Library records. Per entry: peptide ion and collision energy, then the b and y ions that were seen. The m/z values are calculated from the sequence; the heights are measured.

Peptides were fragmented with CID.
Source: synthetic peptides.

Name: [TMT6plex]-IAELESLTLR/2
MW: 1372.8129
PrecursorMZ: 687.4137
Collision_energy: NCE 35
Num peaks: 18
288.203 10 y2
343.254 340 b1
389.251 30 y3
414.291 180 b2
502.335 60 y4
516.290 20 y9^2
543.334 579 b3
589.367 729 y5
656.418 270 b4
718.409 110 y6
785.461 659 b5
831.493 490 y7
872.493 190 b6
960.536 210 y8
985.577 130 b7
1031.573 999 y9
1086.624 200 b8
1199.708 80 b9

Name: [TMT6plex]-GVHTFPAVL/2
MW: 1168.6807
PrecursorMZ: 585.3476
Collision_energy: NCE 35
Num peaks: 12
231.170 30 y2
312.687 20 b4^2
386.260 90 b2
399.260 310 y4
434.748 50 b6^2
470.266 609 b7^2
519.800 999 b8^2
523.319 50 b3
546.329 40 y5
624.367 60 b4
771.435 649 b5
939.525 10 b7

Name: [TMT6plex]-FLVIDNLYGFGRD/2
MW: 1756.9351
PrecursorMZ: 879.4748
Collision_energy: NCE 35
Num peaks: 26
347.167 20 y3
377.239 220 b1
471.227 30 y8^2
490.323 290 b2
494.236 20 y4
551.257 70 y5
585.283 20 y10^2
589.391 440 b3
634.817 30 y11^2
691.359 60 y12^2
702.475 260 b4
714.321 70 y6
812.956 999 b12^2
817.502 949 b5
827.405 130 y7
931.545 100 b6
941.448 839 y8
1044.629 80 b7
1056.474 190 y9
1169.559 280 y10
1207.692 120 b8
1264.714 70 b9
1268.627 310 y11
1381.711 120 y12
1411.782 50 b10
1468.804 20 b11

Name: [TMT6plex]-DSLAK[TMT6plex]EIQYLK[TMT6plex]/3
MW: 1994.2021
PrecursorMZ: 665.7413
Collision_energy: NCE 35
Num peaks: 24
345.197 240 b1
376.276 400 y1
432.229 100 b2
487.308 440 b5^2
489.360 380 y2
545.313 120 b3
551.829 999 b6^2
608.371 559 b7^2
616.350 200 b4
652.423 360 y3
672.400 579 b8^2
690.437 100 y7^2
725.955 180 y8^2
753.932 440 b9^2
780.482 500 y4
782.497 140 y9^2
810.474 260 b10^2
826.013 440 y10^2
893.566 320 y5
973.608 20 b5
1022.608 140 y6
1102.651 60 b6
1215.735 40 b7
1343.793 40 b8

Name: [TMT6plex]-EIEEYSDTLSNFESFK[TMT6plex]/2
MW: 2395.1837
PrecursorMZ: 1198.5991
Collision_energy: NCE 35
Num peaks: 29
359.213 102 b1
376.276 128 y1
472.297 154 b2
523.344 102 y2
601.339 307 b3
610.376 282 y3
730.382 461 b4
739.419 128 y4
833.912 26 y12^2
886.487 179 y5
893.445 307 b5
898.433 51 y13^2
962.954 51 y14^2
980.477 179 b6
1000.530 179 y6
1087.562 461 y7
1095.504 999 b7
1301.694 717 y9
1309.636 154 b9
1396.668 77 b10
1416.721 128 y10
1503.753 307 y11
1510.711 77 b11
1657.779 77 b12
1666.816 205 y12
1786.822 154 b13
1795.859 128 y13
1873.854 26 b14
1924.901 77 y14

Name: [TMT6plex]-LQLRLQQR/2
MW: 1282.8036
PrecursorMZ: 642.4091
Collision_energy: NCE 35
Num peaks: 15
343.254 266 b1
370.753 67 b4^2
427.295 67 b5^2
431.236 133 y3
471.313 466 b2
491.324 266 b6^2
544.320 466 y4
555.353 666 b7^2
584.397 266 b3
740.498 266 b4
813.505 67 y6
853.582 133 b5
941.564 133 y7
981.641 200 b6
1109.699 999 b7

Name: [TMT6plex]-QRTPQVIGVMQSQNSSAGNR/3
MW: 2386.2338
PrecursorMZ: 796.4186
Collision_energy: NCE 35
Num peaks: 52
257.669 25 b2^2
308.192 25 b3^2
346.183 74 y3
356.719 25 b4^2
358.229 37 b1
417.220 86 y4
420.748 234 b5^2
460.713 12 y9^2
470.282 333 b6^2
504.252 160 y5
514.330 62 b2
524.742 25 y10^2
526.824 333 b7^2
555.335 641 b8^2
591.284 481 y6
604.869 999 b9^2
615.378 49 b3
639.796 25 y12^2
668.307 37 y13^2
670.390 567 b10^2
705.327 308 y7
712.430 49 b4
724.849 99 y14^2
734.419 839 b11^2
774.383 900 y15^2
777.935 542 b12^2
833.386 284 y8
840.489 99 b5
841.964 173 b13^2
886.939 37 y17^2
898.986 308 b14^2
920.418 728 y9
937.463 25 y18^2
939.557 173 b6
942.502 185 b15^2
986.018 136 b16^2
1015.513 86 y19^2
1021.536 197 b17^2
1048.477 395 y10
1050.047 210 b18^2
1052.641 148 b7
1107.068 259 b19^2
1109.663 173 b8
1179.517 333 y11
1208.731 148 b9
1278.586 62 y12
1335.607 222 y13
1339.772 74 b10
1448.691 62 y14
1467.830 37 b11
1547.760 12 y15
1772.871 12 y17

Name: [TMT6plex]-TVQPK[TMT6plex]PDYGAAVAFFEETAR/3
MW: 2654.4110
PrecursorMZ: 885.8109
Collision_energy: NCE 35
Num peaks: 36
303.148 10 y5^2
331.218 30 b1
347.204 20 y3
430.286 50 b2
476.246 40 y4
506.831 100 b5^2
558.345 110 b3
605.289 20 y5
612.871 999 b7^2
694.403 50 b8^2
722.914 60 b9^2
752.357 40 y6
758.432 120 b10^2
773.862 10 y14^2
793.951 170 b11^2
843.485 180 b12^2
899.426 50 y7
952.538 60 b14^2
970.463 80 y8
1001.018 10 y16^2
1012.656 20 b5
1026.072 50 b15^2
1049.544 200 y17^2
1069.531 60 y9
1090.593 60 b16^2
1113.573 20 y18^2
1140.568 50 y10
1155.115 50 b17^2
1163.107 50 y19^2
1205.638 20 b18^2
1211.605 20 y11
1224.735 10 b7
1241.157 40 b19^2
1268.627 50 y12
1431.690 290 y13
1643.770 80 y15

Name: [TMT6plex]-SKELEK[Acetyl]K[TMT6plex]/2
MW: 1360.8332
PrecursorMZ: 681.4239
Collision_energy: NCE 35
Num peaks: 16
317.202 20 b1
376.276 659 y1
394.758 20 y4^2
408.737 20 b5^2
445.297 250 b2
459.279 20 y5^2
493.790 30 b6^2
523.326 40 y6^2
546.381 999 y2
574.340 569 b3
675.424 180 y3
687.424 120 b4
788.508 589 y4
816.466 809 b5
917.551 370 y5
986.572 430 b6

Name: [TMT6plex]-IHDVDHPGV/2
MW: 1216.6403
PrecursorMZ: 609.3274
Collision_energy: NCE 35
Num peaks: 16
272.160 509 y3
312.161 10 y6^2
343.254 50 b1
405.221 30 b5^2
409.219 70 y4
473.751 390 b6^2
480.313 50 b2
522.277 90 b7^2
524.246 30 y5
550.788 260 b8^2
623.315 190 y6
694.409 80 b4
738.342 30 y7
809.435 380 b5
875.401 50 y8
946.494 999 b6

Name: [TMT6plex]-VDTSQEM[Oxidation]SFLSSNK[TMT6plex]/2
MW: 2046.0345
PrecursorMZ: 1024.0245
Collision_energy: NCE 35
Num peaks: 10
444.266 999 b2
577.351 500 y3
664.383 749 y4
760.404 250 b5
777.467 500 y5
889.446 749 b6
924.535 500 y6
1158.603 250 y8
1383.666 250 b10
1603.783 500 y12

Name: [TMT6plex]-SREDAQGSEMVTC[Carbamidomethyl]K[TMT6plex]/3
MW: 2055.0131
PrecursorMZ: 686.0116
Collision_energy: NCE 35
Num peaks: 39
237.155 20 b2^2
268.657 10 y2^2
301.677 50 b3^2
317.202 10 b1
319.181 40 y3^2
359.190 519 b4^2
368.715 10 y4^2
376.276 210 y1
394.709 20 b5^2
434.235 10 y5^2
458.738 80 b6^2
473.303 30 b2
487.249 70 b7^2
530.765 100 b8^2
536.306 420 y2
570.783 10 y8^2
595.286 539 b9^2
602.346 30 b3
634.812 10 y9^2
637.354 999 y3
660.806 569 b10^2
670.331 40 y10^2
710.340 599 b11^2
717.373 80 b4
736.422 320 y4
760.864 230 b12^2
788.410 20 b5
840.880 40 b13^2
867.463 240 y5
916.469 30 b6
973.490 20 b7
996.506 50 y6
1060.522 30 b8
1083.538 20 y7
1140.559 40 y8
1189.565 70 b9
1320.605 50 b10
1339.655 120 y10
1419.674 30 b11

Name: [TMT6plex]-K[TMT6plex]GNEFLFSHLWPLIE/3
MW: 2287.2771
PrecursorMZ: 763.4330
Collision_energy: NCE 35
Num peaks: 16
261.145 30 y2
444.271 10 b4^2
471.281 210 y4
497.771 30 y8^2
517.805 10 b5^2
574.347 30 b6^2
647.882 60 b7^2
657.361 70 y5
691.398 80 b8^2
816.469 669 b10^2
887.535 150 b4
909.509 999 b11^2
1014.577 90 b13^2
1071.119 30 b14^2
1294.756 10 b7
1381.788 10 b8

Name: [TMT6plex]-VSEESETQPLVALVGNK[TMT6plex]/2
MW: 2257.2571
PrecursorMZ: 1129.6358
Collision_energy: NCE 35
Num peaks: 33
329.239 40 b1
376.276 180 y1
416.271 60 b2
490.319 90 y2
545.313 190 b3
547.340 749 y3
646.409 420 y4
674.356 340 b4
759.493 420 y5
761.388 140 b5
830.530 899 y6
890.430 480 b6
929.598 260 y7
965.520 10 y16^2
991.478 410 b7
1042.682 90 y8
1119.537 639 b8
1139.735 999 y9
1216.589 60 b9
1267.794 230 y10
1329.674 290 b10
1368.841 330 y11
1428.742 629 b11
1497.884 120 y12
1499.779 370 b12
1584.916 260 y13
1612.863 260 b13
1711.932 400 b14
1713.958 170 y14
1768.953 60 b15
1843.001 30 y15
1882.996 110 b16
1930.033 150 y16